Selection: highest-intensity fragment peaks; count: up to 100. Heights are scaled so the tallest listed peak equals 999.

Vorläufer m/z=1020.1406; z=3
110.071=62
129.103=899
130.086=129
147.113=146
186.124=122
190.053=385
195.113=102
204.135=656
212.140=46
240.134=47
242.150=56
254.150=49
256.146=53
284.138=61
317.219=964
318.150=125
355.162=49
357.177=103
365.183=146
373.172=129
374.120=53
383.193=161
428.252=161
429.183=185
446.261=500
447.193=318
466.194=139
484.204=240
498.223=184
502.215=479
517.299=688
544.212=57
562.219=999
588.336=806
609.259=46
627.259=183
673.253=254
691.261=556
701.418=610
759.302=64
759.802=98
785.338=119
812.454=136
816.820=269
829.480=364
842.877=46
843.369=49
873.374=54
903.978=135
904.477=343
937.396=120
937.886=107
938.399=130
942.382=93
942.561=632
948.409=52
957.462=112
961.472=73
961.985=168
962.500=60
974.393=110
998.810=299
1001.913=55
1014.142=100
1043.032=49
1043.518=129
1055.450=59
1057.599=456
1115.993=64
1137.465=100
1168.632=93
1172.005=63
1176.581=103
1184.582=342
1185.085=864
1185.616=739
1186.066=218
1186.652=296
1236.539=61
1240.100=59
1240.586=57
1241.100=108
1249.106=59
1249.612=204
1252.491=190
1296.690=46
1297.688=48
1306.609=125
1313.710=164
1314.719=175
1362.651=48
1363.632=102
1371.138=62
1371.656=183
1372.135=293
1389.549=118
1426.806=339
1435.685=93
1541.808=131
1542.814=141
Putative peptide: [Acetyl]-M[Oxidation]KEDEPWYDHQDLQQDLQLAAELGK, very high, 99%
Modified residues: acetylation on the N-terminus and oxidation on M1
Elemental formula: C133H200N34O47S
Calculated mass: 3057.4026 Da
Mass error: -0.9 ppm
Source protein: Cerebellar degeneration-related protein 2 (CDR2, Q01850)
Protein's organism: Homo sapiens
What each peak is:
y1 +K: 147.113
y2 +G: 204.135
y3 +L: 317.219
y4 +E: 446.261
y5 +A: 517.299
y6 +A: 588.336
y7 +L: 701.418
y8 +Q: 829.480
y9 +L: 942.561
y10 +D: 1057.599
y12 +QQ: 1313.710
y13 +L: 1426.806
y14 +D: 1541.808
y16^2 +HQ: 903.978
y17^2 +D: 961.472
y18^2 +Y: 1043.032
y20^2 +PW: 1184.582
y21^2 +E: 1249.106
y22^2 +D: 1306.609
y23^2 +E: 1371.138
b1 +[Acetyl]-M[Oxidation]: 190.053
b2 +K: 318.150
b3 +E: 447.193
b4 +D: 562.219
b5 +E: 691.261
b7 +PW: 974.393
b8 +Y: 1137.465
b9 +D: 1252.491
b10 +H: 1389.549
b11^2 +Q: 759.302
b12^2 +D: 816.820
b13^2 +L: 873.374
b14^2 +Q: 937.396
y1-18: 129.103
y1-17: 130.086
y2-18: 186.124
y4-18: 428.252
y8-17: 812.454
y11-17: 1168.632
y12-17: 1296.690
y21-18^2: 1240.100
y21-17^2: 1240.586
b2-64: 254.150
b3-64: 383.193
b3-18: 429.183
b4-64: 498.223
b4-18: 544.212
b5-64: 627.259
b5-18: 673.253
p-64^3: 998.810
p-18^3: 1014.142
LQ internal: 242.150
PW-28 internal: 256.146
PW internal: 284.138
KED-18 internal: 355.162
QDL internal: 357.177
KED internal: 373.172
EDE internal: 374.120
KEDE internal: 502.215
H immonium: 110.071
b11^2+i: 759.802
y20^2+i: 1185.085
y12-17+i: 1297.688
y12+i: 1314.719
y14+i: 1542.814

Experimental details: Sample species: Homo sapiens. These are HCD spectra.